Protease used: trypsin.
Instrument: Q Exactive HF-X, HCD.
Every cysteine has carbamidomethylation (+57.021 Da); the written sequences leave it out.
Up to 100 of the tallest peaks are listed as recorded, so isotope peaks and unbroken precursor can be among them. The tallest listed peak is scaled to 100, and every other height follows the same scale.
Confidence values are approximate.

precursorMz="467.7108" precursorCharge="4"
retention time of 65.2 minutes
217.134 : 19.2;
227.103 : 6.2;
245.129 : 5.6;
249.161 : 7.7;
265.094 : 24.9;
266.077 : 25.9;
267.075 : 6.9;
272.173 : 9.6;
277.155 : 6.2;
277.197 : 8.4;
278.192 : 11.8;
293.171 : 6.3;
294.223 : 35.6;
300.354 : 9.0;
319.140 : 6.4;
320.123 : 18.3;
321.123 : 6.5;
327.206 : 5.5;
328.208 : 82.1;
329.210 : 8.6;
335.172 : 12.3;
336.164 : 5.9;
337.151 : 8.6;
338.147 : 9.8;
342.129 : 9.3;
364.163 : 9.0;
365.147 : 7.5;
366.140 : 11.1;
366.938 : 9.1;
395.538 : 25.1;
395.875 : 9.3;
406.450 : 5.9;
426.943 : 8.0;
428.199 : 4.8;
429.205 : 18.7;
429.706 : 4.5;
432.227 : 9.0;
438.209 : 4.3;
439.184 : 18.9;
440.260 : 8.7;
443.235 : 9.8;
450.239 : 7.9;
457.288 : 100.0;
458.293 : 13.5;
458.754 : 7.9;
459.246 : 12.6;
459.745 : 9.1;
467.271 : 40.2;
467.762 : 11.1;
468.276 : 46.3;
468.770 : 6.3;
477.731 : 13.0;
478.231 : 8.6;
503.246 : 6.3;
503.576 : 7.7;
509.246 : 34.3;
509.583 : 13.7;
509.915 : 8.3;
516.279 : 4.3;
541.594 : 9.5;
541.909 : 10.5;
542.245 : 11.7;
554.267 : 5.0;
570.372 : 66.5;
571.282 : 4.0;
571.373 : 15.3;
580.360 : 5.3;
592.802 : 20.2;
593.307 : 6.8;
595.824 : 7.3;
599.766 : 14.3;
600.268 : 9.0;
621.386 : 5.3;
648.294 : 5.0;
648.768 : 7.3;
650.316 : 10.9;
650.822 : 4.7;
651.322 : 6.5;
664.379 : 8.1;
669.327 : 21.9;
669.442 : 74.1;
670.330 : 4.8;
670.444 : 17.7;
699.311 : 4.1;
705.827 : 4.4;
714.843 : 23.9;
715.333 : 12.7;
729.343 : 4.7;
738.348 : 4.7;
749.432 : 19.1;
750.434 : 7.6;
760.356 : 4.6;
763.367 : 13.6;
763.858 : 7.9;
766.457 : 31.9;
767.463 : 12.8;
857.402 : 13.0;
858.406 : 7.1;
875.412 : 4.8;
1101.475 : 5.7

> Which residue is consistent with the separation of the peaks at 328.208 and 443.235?
The separation is 115.027, consistent with aspartate (D) at residue mass 115.027.

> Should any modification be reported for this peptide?
Yes. Present: a heavy SILAC label on R7, phosphorylation on S9 and a heavy SILAC label on R14.

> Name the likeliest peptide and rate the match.
FPPEDFR[+6.0201]HS[+79.9663]PEDFR[+6.0201], probability 0.99

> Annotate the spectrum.
217.134 (a2), 245.129 (b2), 328.208 (y2), 329.210 (y2 iso1), 335.172 (y5++), 342.129 (int(PED)), 428.199 (y9+++), 438.209 (y7-H3PO4++), 439.184 (int(PPED)), 443.235 (y3), 541.909 (y12+++), 542.245 (y12+++ iso1), 554.267 (y4-H2O), 592.802 (y9-H3PO4++), 593.307 (y9-H3PO4++ iso1), 648.768 (b10++), 650.316 (y10-H3PO4++), 650.822 (y10-H3PO4++ iso1), 651.322 (int(PEDFR[+6.0201])), 669.327 (y5), 670.330 (y5 iso1), 699.311 (y10++), 714.843 (y11-H3PO4++), 738.348 (y6-H3PO4), 763.367 (y12-H3PO4++), 875.412 (y7-H3PO4)

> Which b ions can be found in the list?
b2 and b10.

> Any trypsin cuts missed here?
No missed sites.

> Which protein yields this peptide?
RNA-binding protein 12B (RBM12B, Q8IXT5), residues 567 to 580.